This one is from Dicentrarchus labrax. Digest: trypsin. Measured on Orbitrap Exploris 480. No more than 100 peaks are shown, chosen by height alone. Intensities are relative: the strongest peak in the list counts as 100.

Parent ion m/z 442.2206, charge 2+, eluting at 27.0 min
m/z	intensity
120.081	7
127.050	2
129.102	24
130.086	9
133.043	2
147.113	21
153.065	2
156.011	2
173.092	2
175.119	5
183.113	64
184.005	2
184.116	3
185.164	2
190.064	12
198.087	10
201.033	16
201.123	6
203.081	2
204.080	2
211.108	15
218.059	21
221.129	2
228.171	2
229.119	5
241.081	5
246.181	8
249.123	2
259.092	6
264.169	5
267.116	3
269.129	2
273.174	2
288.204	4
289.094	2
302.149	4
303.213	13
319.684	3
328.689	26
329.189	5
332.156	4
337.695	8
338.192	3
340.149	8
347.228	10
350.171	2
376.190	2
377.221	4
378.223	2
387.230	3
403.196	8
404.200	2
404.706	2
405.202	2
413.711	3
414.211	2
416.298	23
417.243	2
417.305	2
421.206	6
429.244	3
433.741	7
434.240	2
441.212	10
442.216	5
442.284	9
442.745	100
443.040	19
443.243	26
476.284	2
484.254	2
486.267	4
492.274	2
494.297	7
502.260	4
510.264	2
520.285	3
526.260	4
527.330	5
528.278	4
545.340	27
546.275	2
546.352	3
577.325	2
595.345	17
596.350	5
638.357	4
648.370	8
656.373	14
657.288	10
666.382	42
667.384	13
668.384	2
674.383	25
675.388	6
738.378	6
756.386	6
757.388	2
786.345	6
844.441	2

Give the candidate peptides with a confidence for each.
GC(+57.02)ATFTVK (99%)

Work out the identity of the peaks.
m/z 120.081: immonium F
m/z 129.102: y1-H2O
m/z 130.086: y1-NH3
m/z 133.043: immonium C(cam)
m/z 147.113: y1
m/z 190.064: a2
m/z 218.059: b2
m/z 228.171: y2-H2O
m/z 246.181: y2
m/z 289.094: b3
m/z 347.228: y3
m/z 350.171: TFT internal
m/z 404.706: y7-H2O^2
m/z 413.711: y7^2
m/z 414.211: y7^2 M+1
m/z 421.206: ATFT internal
m/z 476.284: y4-H2O
m/z 494.297: y4
m/z 595.345: y5
m/z 596.350: y5 M+1
m/z 648.370: y6-H2O
m/z 666.382: y6
m/z 667.384: y6 M+1
m/z 668.384: y6 M+2

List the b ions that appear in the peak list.
b2 and b3.

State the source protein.
Alpha-2-macroglobulin (LOC127362163, A0A8P4KEH9), residues 305 to 312; number of other genes with the same peptide: 4.